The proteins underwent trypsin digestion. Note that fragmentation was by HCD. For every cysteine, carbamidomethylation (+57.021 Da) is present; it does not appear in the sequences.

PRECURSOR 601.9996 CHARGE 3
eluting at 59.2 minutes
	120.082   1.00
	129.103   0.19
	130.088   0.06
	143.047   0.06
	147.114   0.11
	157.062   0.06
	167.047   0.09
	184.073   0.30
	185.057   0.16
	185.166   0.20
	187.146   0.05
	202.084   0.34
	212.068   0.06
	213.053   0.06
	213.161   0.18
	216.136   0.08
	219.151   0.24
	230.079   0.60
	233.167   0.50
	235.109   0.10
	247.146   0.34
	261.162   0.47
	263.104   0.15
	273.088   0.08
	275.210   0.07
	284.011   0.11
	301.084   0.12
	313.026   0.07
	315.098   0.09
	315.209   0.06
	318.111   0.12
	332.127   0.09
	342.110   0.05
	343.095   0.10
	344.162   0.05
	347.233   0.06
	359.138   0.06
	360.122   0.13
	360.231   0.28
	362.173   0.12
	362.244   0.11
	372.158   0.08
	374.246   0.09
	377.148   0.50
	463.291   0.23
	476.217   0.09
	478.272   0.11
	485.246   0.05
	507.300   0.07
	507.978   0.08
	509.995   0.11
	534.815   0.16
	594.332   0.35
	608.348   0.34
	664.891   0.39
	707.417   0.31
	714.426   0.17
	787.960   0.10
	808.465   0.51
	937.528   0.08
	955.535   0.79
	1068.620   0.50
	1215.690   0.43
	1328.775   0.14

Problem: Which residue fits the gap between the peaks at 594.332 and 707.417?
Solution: Gap: 113.085 | Match: leucine or isoleucine (L/I) | Residue mass: 113.084

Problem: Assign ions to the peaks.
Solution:
m/z 147.114: y1
m/z 275.210: y2
m/z 362.244: y3
m/z 463.291: y4
m/z 594.332: y5
m/z 707.417: y6
m/z 808.465: y7
m/z 955.535: y8
m/z 478.272: y8^2
m/z 1068.620: y9
m/z 534.815: y9^2
m/z 1215.690: y10
m/z 608.348: y10^2
m/z 1328.775: y11
m/z 664.891: y11^2
m/z 714.426: y12^2
m/z 787.960: y13^2
m/z 230.079: b2
m/z 377.148: b3
m/z 476.217: b4
m/z 129.103: y1-H2O
m/z 130.088: y1-NH3
m/z 937.528: y8-H2O
m/z 212.068: b2-H2O
m/z 213.053: b2-NH3
m/z 359.138: b3-H2O
m/z 360.122: b3-NH3
m/z 202.084: a2
m/z 185.166: internal VI-CO
m/z 213.161: internal VI
m/z 216.136: internal SK
m/z 219.151: internal FV-CO
m/z 233.167: internal IF-CO
m/z 235.109: internal DF-CO
m/z 247.146: internal FV
m/z 261.162: internal IF
m/z 263.104: internal DF
m/z 360.231: internal FVI
m/z 362.173: internal DFV
m/z 374.246: internal IFL
m/z 507.300: internal FVIF
m/z 120.082: immonium F

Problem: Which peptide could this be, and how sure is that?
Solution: NDFVIFLFTLMTSKK - 99%

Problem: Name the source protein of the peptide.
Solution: Short transient receptor potential channel 4-associated protein (TRPC4AP, Q8TEL6), residues 188 to 202.